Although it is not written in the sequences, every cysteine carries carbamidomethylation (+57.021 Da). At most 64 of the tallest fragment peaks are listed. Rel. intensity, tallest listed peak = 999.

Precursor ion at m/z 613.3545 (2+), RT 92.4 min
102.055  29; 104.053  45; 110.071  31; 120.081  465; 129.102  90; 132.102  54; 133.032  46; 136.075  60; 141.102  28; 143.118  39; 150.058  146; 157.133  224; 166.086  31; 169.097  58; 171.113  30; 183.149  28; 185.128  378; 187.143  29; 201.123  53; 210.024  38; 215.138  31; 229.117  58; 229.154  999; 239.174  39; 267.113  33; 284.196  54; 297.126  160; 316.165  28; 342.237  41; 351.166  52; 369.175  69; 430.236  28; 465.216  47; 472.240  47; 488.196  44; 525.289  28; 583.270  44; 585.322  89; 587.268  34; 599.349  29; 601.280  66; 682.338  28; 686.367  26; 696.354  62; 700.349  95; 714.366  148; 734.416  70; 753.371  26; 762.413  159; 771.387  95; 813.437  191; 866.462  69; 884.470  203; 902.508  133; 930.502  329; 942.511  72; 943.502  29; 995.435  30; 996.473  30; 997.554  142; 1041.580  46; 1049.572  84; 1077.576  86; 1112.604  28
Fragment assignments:
* 132.102 = y1+
* 229.154 = y2+
* 342.237 = y3+
* 942.511 = y8+
* 1041.580 = y9+
* 185.128 = b2+
* 284.196 = b3+
* 771.387 = b7+
* 884.470 = b8+
* 997.554 = b9+
* 753.371 = b7-H2O+
* 866.462 = b8-H2O+
* 1077.576 = b10-NH3+
* 157.133 = a2+
* 143.118 = internal-AV-CO
* 171.113 = internal-AV
* 201.123 = internal-VE-CO
* 229.117 = internal-VE
* 472.240 = internal-DDKI
* 488.196 = internal-EDDK
* 102.055 = imm. E
Proposed sequence: IAVEDDKILPL [0.99]
PTMs: none
Calculated monoisotopic mass: 1224.6966 Da
Precursor error: -1.7 ppm
Explained intensity: 46%
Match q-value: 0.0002
Species: Homo sapiens
Observed mass: 1224.694 Da

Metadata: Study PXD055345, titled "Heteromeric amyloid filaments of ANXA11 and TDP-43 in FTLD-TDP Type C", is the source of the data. Sample species: Homo sapiens. Proteins were digested with chymotrypsin. The fragmentation method was HCD, and the measurements were made on Q Exactive Plus.